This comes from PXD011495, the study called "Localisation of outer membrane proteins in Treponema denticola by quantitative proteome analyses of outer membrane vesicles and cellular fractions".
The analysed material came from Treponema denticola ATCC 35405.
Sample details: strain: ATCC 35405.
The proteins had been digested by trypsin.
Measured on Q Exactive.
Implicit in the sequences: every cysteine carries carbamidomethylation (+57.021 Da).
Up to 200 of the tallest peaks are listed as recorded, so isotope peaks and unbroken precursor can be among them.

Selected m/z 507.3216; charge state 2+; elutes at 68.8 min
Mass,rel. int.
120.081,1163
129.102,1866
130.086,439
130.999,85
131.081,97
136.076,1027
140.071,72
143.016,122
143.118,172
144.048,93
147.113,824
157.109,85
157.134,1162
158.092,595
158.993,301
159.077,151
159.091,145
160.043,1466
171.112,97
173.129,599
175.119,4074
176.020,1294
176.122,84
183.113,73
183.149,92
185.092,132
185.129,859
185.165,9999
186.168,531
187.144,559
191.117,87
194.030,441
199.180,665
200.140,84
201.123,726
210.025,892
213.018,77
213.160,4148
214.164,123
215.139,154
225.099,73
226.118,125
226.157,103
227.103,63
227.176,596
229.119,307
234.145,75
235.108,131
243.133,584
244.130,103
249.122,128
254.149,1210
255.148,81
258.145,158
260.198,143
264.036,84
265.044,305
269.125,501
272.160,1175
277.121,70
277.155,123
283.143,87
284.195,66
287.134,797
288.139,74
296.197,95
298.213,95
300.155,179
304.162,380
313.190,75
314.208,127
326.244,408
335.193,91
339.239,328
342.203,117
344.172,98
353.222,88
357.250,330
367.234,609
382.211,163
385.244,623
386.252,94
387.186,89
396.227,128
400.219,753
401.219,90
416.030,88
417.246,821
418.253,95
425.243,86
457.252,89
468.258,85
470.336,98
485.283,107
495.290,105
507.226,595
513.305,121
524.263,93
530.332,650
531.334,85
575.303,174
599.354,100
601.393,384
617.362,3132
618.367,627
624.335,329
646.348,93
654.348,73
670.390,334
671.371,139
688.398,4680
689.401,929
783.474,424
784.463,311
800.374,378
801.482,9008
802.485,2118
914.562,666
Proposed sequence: VILASIIER [99%]
Formula: C46H84N12O13 | Monoisotopic mass: 1012.6281 Da | Matched intensity: 74% | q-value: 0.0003 | Protein's organism: Treponema denticola | Stretches of unproven order: none
Fragment assignments:
131.081: internal AS-CO
157.109: y1-H2O
157.134: internal LA-CO
158.092: y1-NH3
159.077: internal AS
173.129: internal SI-CO
175.119: y1
176.122: y1 13C
183.113: internal SI-H2O
185.129: internal LA
185.165: a2
186.168: a2 13C
199.180: internal IL-CO
201.123: internal SI
213.160: b2
214.164: b2 13C
215.139: internal IE-CO
227.176: internal IL
243.133: internal IE
254.149: internal LAS-H2O
272.160: internal LAS
287.134: y2-NH3
288.139: y2-NH3 13C
296.197: internal SII-H2O
298.213: internal ILA
304.162: y2
314.208: internal SII
326.244: b3
385.244: internal ILAS
400.219: y3-NH3
401.219: y3-NH3 13C
417.246: y3
418.253: y3 13C
513.305: y4-NH3
530.332: y4
531.334: y4 13C
599.354: y5-H2O
617.362: y5
618.367: y5 13C
670.390: y6-H2O
671.371: y6-NH3
688.398: y6
689.401: y6 13C
783.474: y7-H2O
784.463: y7-NH3
801.482: y7
802.485: y7 13C
914.562: y8